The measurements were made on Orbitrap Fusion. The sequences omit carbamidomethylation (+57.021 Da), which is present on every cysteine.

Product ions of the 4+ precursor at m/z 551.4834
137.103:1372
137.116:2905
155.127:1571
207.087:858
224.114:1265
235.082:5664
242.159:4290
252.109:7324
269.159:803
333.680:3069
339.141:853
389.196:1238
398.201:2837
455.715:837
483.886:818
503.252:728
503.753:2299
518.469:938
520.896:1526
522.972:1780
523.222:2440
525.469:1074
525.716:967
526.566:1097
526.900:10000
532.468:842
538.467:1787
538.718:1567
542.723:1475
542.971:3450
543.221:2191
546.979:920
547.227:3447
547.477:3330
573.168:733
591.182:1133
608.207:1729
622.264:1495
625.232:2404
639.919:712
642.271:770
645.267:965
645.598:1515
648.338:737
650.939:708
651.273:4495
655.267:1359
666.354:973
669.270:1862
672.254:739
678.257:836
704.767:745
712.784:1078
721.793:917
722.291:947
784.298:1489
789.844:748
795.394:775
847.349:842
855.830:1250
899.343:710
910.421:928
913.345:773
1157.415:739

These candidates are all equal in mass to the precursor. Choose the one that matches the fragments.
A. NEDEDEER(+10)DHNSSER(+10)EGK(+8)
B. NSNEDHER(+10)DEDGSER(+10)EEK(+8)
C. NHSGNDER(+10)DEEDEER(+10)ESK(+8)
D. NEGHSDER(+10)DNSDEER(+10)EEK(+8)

C - NHSGNDER(+10)DEEDEER(+10)ESK(+8).

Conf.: 99%
Interpreted peaks:
- y(12)^3+, 526.900
- b(2), 252.109
- b(2)-NH3, 235.082
- y(16)^3+, 651.273
- y(2), 242.159
- prec-NH3^4+, 547.227
- prec-NH3^4+ isotope, 547.477
- y(5)^2+, 333.680
- y(1)-H2O, 137.116
- y(6)^2+, 398.201
- y(17)^4+ isotope, 523.222
- b(6), 625.232
- y(17)^4+, 522.972
- b(6)-NH3, 608.207
- y(1), 155.127
- y(15)^3+, 622.264
- a(2), 224.114
- y(6)-H2O^2+, 389.196
- y(5), 666.354
- y(7), 910.421
- prec-H2O^4+, 546.979
- b(3), 339.141
- y(7)^2+, 455.715
- y(11)^3+, 483.886
- y(4)^2+, 269.159
- y(6), 795.394
- y(10)^2+, 642.271
- y(12)^2+, 789.844
- b(12)^2+, 704.767
- y(5)-H2O, 648.338